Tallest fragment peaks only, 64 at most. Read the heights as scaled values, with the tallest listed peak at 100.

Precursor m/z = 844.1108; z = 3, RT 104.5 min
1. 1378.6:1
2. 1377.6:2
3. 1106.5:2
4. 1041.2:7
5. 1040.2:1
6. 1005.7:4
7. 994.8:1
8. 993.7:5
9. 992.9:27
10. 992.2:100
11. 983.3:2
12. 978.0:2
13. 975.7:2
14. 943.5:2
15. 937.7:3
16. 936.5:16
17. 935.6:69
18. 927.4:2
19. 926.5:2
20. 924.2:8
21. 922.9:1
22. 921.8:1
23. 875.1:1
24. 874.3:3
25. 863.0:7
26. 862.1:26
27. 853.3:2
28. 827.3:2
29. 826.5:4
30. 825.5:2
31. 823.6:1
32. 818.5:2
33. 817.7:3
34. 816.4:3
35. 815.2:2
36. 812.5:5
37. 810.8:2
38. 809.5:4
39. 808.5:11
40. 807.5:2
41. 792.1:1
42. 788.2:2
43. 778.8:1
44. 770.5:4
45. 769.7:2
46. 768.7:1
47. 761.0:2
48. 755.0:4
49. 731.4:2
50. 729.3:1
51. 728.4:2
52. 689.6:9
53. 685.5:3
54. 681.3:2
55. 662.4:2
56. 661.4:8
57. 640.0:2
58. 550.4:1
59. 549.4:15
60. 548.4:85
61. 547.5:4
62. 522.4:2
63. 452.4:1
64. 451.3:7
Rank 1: [TMTpro]-EFFSQYGDVMDVFIPK[TMTpro] (very high)
PTMs: a TMTpro tag on the N-terminus and a TMTpro tag on K16
Elemental formula: C107[13C]14H178N20[15N]4O32S
Calculated mass: 2529.3111 Da
Matched intensity: 70%
Bonds covered: 9 of 15
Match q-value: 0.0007
Protein match: TAR DNA-binding protein 43 (TARDBP, Q13148)
Protein's organism: Homo sapiens
Order taken from the database: E1-Q5, Y6-D8
Assigned peaks: b14++ at 992.2, y2+ at 548.4, b13++ at 935.6, b12++ at 862.1, y2+ isotope at 549.4, y4+ at 808.5, b9++ at 689.6, y3+ at 661.4, y1+ at 451.3, b11++ at 812.5, y4+ isotope at 809.5, b10++ at 755.0, y6-NH3+ at 1005.7, b5+ at 943.5, b8++ at 640.0, y3+ isotope at 662.4, y1+ isotope at 452.4

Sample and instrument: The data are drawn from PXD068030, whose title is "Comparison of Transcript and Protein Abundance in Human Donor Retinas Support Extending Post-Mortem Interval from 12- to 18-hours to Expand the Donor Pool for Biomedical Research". Sample organism: Homo sapiens. Recorded for this sample: material: retina (macular punch inferior to fovea); mixed in multiplex: post-mortem interval 12 h and 18 h, 7 donors; fraction: high pH fraction 31% acetonitrile. The sample was digested using trypsin. Tandem mass spectra were obtained on Orbitrap Eclipse by means of CID fragmentation. Low-resolution MS/MS; allow 0.5 m/z on fragment masses.